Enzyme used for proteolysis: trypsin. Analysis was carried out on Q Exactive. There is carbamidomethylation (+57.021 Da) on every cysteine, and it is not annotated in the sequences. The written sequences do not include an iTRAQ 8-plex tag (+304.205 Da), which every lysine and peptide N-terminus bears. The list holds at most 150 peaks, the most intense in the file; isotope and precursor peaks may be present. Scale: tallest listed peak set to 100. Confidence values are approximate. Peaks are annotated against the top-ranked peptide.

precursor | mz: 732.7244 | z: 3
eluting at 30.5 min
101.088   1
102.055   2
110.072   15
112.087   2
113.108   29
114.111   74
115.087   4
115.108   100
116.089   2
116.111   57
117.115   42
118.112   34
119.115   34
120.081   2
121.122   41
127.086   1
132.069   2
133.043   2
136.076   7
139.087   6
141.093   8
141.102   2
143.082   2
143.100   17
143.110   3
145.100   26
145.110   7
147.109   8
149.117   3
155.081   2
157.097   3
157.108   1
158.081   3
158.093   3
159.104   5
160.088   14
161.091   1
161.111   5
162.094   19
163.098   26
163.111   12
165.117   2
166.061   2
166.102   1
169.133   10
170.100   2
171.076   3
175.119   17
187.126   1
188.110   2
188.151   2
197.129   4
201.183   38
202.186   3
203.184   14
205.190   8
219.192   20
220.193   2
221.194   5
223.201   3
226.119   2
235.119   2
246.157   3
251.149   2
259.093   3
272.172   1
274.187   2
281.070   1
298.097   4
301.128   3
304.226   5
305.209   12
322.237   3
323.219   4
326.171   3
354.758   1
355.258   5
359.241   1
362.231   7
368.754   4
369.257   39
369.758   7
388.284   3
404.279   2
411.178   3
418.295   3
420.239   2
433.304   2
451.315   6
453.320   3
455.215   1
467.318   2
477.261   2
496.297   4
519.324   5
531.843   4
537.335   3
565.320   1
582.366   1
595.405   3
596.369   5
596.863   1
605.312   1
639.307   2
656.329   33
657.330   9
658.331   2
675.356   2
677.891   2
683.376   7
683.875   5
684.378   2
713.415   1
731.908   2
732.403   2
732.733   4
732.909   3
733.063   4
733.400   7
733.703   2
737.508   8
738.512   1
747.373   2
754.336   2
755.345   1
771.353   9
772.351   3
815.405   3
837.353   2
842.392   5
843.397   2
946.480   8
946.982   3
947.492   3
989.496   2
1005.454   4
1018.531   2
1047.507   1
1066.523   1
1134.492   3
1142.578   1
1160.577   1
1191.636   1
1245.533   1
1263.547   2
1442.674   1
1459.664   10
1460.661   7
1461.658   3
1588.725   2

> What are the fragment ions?
y1 +R = 175.119 | y2 +A = 246.157 | y3 +L = 359.241 | y4 +H = 496.297 | y5 +C = 656.329 | y6 +N[Deamidated] = 771.353 | y7 +A = 842.392 | y8 +Y = 1005.454 | y9 +E = 1134.492 | y10 +E = 1263.547 | y12 +PV = 1459.664 | b1 +K = 737.508 | b1++ = 369.257 | b3++ +PV = 467.318 | b4++ +E = 531.843 | b5++ +E = 596.369 | b6++ +Y = 677.891 | b7++ +A = 713.415 | y1-H2O = 157.108 | y1-NH3 = 158.093 | y5-NH3 = 639.307 | y6-NH3 = 754.336 | y10-H2O = 1245.533 | int PVE = 326.171 | int CHL = 411.178 | int PVEE = 455.215 | immonium E = 102.055 | immonium H = 110.072 | immonium R-NH3 = 112.087 | immonium C(cam) = 133.043 | immonium Y = 136.076 | reporter = 113.108 | reporter = 114.111 | reporter = 115.108 | reporter = 116.111 | reporter = 117.115 | reporter = 118.112 | reporter = 119.115 | reporter = 121.122 | b1++ isotope = 369.758 | y5 isotope = 657.330 | y5 2nd isotope = 658.331 | b1 isotope = 738.512 | y6-NH3 isotope = 755.345 | y6 isotope = 772.351 | y7 isotope = 843.397 | y12 isotope = 1460.661 | y12 2nd isotope = 1461.658

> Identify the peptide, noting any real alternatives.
{"KPVEEYAN[Deamidated]CHLAR": "very strong, 99%"}

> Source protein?
Serotransferrin (TF, P02787), residues 588 to 600.

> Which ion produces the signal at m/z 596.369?
The peak at m/z 596.369 is the ion b5++, which here means the first 5 residues (KPVEE), charge 2+.